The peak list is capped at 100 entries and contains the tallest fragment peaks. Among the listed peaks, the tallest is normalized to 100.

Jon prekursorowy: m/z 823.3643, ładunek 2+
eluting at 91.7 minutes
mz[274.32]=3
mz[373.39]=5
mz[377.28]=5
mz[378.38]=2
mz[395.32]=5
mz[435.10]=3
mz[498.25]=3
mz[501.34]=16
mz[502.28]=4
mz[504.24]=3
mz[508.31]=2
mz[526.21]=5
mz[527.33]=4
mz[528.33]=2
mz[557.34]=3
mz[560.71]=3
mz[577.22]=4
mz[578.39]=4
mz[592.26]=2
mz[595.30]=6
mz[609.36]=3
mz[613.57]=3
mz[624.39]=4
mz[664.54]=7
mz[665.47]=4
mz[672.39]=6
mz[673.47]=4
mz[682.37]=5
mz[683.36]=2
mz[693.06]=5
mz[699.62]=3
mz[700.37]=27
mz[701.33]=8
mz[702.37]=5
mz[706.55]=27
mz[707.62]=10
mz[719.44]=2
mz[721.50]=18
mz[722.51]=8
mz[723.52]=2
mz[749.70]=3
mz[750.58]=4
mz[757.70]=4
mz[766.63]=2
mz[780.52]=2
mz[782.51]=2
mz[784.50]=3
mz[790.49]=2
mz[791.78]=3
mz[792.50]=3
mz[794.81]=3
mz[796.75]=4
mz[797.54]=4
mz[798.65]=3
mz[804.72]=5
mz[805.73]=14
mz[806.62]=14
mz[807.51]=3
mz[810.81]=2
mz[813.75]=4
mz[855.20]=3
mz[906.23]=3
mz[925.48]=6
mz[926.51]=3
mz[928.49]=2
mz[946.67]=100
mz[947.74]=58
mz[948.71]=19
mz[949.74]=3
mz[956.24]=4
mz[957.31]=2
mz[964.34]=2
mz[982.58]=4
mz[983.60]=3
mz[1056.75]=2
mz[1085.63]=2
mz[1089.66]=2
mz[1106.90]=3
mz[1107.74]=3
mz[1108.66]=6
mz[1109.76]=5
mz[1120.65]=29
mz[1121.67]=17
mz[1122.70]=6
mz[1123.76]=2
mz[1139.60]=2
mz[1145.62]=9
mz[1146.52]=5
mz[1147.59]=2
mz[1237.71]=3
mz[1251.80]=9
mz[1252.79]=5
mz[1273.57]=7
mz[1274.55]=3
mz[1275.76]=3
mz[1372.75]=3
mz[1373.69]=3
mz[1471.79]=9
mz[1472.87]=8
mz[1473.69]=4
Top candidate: FSC[Carbamidomethyl]MC[Propionamide]PQGYQVVR, probability 90%
Modifications: carbamidomethylation on C3 and propionamide on C5; Theoretical neutral mass: 1644.7211 Da; Mass error: -4.3 ppm; Cleavages seen: 11 of 12; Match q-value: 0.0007
Interpreted peaks: 946.67 y8, 947.74 y8 iso1, 1120.65 y9, 700.37 b5, 706.55 y11 2+, 721.50 y6, 1121.67 y9 iso1, 501.34 y4, 1471.79 b12, 1145.62 b9, 1251.80 y10, 701.33 b5 iso1, 722.51 y6 iso1, 1472.87 b12 iso1, 664.54 y5, 1273.57 b10, 672.39 a5, 925.48 b7, 373.39 y3, 1252.79 y10 iso1, 682.37 b5-H2O, 377.28 b3-H2O, 395.32 b3, 1146.52 b9 iso1, 797.54 b6, 982.58 b8, 502.28 y4 iso1, 665.47 y5 iso1, 926.51 b7 iso1, 1372.75 b11, 274.32 y2, 1274.55 b10 iso1, 983.60 b8 iso1, 798.65 b6 iso1, 498.25 a4, 508.31 b4-H2O

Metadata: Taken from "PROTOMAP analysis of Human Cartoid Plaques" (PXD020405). Origin (species): Homo sapiens. Experimental condition: material: carotid atherosclerotic plaque tissue; clinical group: carotid atherosclerosis; method: SDS-PAGE in-gel tryptic digest, label-free LC-MS/MS; fraction: gel band 9. For digestion, trypsin was used. The peptide ions were fragmented by CID. MS2 resolution: low (0.5 m/z tolerance).